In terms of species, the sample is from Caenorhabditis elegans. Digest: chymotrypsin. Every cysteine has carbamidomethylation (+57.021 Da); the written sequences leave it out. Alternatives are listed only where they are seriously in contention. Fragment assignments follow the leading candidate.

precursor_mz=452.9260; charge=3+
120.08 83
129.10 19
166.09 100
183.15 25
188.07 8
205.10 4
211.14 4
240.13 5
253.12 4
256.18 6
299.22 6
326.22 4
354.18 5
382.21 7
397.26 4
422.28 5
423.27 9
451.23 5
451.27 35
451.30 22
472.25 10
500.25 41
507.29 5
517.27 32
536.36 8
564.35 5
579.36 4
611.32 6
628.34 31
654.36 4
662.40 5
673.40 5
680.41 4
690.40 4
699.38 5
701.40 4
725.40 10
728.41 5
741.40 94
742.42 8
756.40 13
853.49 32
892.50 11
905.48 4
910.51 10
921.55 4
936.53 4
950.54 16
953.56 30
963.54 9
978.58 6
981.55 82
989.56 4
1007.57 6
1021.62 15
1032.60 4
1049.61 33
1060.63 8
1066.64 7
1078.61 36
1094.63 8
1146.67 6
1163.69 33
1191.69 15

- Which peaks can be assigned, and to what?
  166.09 is y1, 256.18 is b2, 500.25 is b4, 628.34 is b5, 725.40 is b6, 853.49 is b7, 910.51 is b8, 981.55 is b9, 1078.61 is b10, 1191.69 is b11, 120.08 is b2-NH3^2, 354.18 is b3-NH3, 611.32 is b5-NH3, 892.50 is b8-H2O, 963.54 is b9-H2O, 472.25 is a4, 953.56 is a9, 1163.69 is a11, 183.15 is PI-CO internal, 211.14 is PI internal, 451.27 is PKGAP internal, 564.35 is PKGAPI internal

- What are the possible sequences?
  1. RVDEKPKGAPIF: 0.99

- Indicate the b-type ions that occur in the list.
  b2, b4, b5, b6, b7, b8, b9, b10 and b11.